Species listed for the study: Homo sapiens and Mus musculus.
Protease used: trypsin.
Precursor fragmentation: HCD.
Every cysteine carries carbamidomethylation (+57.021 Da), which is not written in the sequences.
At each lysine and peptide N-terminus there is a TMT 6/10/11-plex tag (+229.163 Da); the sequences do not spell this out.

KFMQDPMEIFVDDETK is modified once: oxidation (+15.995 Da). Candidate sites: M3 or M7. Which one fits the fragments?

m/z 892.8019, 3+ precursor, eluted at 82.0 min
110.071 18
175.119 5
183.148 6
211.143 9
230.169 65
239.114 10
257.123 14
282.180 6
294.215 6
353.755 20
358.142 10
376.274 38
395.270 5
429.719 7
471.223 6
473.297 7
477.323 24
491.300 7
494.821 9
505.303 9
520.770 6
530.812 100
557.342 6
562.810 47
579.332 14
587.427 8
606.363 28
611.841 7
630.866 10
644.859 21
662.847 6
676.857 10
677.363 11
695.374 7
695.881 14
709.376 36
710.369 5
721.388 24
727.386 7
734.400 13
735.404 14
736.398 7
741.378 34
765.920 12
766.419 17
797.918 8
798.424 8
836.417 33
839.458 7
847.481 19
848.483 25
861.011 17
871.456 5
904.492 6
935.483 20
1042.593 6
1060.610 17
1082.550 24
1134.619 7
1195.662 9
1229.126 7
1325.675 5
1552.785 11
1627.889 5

Result: site M3, KFM(ox)QDPMEIFVDDETK. Ion evidence (b4^2 at 505.303, b5^2 at 562.810 and y11 at 1552.785) fits M3, not M7.

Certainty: 0.99
Interpreted peaks:
230.169	intact tag
562.810	b5^2
376.274	y1
741.378	b8^2
836.417	y5
606.363	y3
477.323	y2
721.388	y4
1082.550	y7
935.483	y6
1060.610	b5-64
1552.785	y11
677.363	b7^2 isotope
676.857	b7^2
358.142	int PME
505.303	b4^2
798.424	b9^2 isotope
797.918	b9^2
587.427	b1
471.223	int PMEI
294.215	b1^2
662.847	y9^2
871.456	b10^2